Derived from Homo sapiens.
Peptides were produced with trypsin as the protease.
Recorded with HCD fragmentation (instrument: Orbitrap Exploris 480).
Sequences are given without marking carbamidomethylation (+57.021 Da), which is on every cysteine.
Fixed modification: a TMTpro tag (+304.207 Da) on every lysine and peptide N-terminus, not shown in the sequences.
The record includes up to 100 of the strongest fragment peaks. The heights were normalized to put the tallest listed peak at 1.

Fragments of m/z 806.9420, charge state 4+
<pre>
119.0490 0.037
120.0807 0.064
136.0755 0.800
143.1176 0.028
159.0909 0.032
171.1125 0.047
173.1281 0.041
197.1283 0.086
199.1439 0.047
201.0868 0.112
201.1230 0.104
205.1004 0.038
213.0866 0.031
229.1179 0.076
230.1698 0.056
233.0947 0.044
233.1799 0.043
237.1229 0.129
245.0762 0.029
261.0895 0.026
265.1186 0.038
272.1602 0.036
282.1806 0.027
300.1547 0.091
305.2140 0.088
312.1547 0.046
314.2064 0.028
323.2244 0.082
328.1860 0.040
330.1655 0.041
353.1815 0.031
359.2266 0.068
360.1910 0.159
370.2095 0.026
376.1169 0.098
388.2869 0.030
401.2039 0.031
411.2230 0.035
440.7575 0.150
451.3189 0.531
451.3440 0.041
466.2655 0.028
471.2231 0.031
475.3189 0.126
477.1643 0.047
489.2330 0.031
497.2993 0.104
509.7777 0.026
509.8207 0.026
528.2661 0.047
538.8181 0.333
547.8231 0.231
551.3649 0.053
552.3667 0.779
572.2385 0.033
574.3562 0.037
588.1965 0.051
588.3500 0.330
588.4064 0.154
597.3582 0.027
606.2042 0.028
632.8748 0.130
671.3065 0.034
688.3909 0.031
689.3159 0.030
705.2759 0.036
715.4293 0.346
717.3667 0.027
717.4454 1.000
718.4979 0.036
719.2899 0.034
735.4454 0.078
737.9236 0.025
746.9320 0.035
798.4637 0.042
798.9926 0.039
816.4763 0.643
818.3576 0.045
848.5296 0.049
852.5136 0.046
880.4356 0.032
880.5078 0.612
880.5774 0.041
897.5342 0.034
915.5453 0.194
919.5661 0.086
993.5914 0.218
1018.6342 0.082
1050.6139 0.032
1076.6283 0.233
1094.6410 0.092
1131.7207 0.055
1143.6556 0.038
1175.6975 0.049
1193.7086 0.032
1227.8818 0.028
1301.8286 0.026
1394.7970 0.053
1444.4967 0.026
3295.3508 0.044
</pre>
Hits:
1. GILEYLTVAEVVETMEDLVTYTK	almost certain, 99%
Modified residues: only the fixed ones
Monoisotopic mass: 3223.7435 Da
Precursor mass error: -1.4 ppm
Bonds covered: 13 of 22
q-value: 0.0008
Taxon: Homo sapiens
Ions assigned: {"b4": 717.45, "imm(Y)": 136.08, "y2": 552.37, "y4": 816.48, "b5": 880.51, "y1": 451.32, "y3": 715.43, "b7-18": 1076.63, "b6": 993.59, "y5": 915.55, "b3": 588.41, "internal-TY-28": 237.12, "b2": 475.32, "internal-AE": 201.09, "internal-TV": 201.12, "internal-MED": 376.12, "b7": 1094.64, "internal-VAE": 300.15, "whole tag": 305.21, "internal-EV": 229.12, "b8-18": 1175.70, "internal-VV": 199.14, "internal-VA": 171.11, "internal-TMED": 477.16, "a5": 852.51, "internal-VET-18": 312.15, "internal-TM": 233.09, "y4-18": 798.46, "internal-VET": 330.17, "internal-TV-28": 173.13, "internal-EVV": 328.19, "internal-TM-28": 205.10, "internal-TY": 265.12, "y7": 1143.66, "internal-TVA": 272.16, "y5-18": 897.53, "b8": 1193.71, "internal-TVAE": 401.20, "internal-ED": 245.08, "internal-VA-28": 143.12, "internal-LTV": 314.21, "internal-ME": 261.09}